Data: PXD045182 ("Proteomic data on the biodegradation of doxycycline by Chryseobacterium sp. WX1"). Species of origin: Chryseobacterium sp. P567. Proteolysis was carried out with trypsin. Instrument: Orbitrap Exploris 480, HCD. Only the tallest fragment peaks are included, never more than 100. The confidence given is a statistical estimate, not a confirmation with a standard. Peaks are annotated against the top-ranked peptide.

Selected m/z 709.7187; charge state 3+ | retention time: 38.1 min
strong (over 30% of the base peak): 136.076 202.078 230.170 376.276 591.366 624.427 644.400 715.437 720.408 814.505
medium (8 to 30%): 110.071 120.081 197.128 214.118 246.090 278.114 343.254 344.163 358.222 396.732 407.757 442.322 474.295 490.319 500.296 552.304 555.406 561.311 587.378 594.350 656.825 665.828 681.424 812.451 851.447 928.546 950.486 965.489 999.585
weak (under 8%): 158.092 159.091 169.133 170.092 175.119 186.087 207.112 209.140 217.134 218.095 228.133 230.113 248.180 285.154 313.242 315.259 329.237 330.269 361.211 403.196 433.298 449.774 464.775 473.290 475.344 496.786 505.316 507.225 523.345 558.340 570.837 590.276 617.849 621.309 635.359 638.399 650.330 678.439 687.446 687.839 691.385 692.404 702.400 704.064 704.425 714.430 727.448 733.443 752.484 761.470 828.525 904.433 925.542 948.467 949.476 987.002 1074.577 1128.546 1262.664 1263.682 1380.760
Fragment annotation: y1 at 376.276 | y2 at 490.319 | y3 at 591.366 | y4 at 720.408 | y5 at 851.447 | y6 at 965.489 | y7 at 1128.546 | b1 at 361.211 | b2 at 474.295 | b3 at 587.378 | b4 at 644.400 | b5 at 715.437 | b6 at 814.505 | b7 at 928.546 | b8 at 999.585 | y2-NH3 at 473.290 | y4-H2O at 702.400 | y6-NH3 at 948.467 | a5 at 687.446 | int. NA-CO at 158.092 | int. NA at 186.087 | int. VN at 214.118 | int. NM-CO at 218.095 | int. GAV at 228.133 | int. NM at 246.090 | int. YN at 278.114 | int. AVN at 285.154 | imm(Y) at 136.076 | tag ion at 230.170 | y6-NH3 isotope at 949.476
ID: [TMT6plex]-MLIGAVNAYNMETNK[TMT6plex]
Confidence: confident
Modifications: a TMT 6/10/11-plex tag on the N-terminus and a TMT 6/10/11-plex tag on K15
Monoisotopic mass: 2126.1270 Da
Mass error: +3.4 ppm
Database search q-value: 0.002
Termini: one end was not made by the enzyme
Residues the ladder does not order: none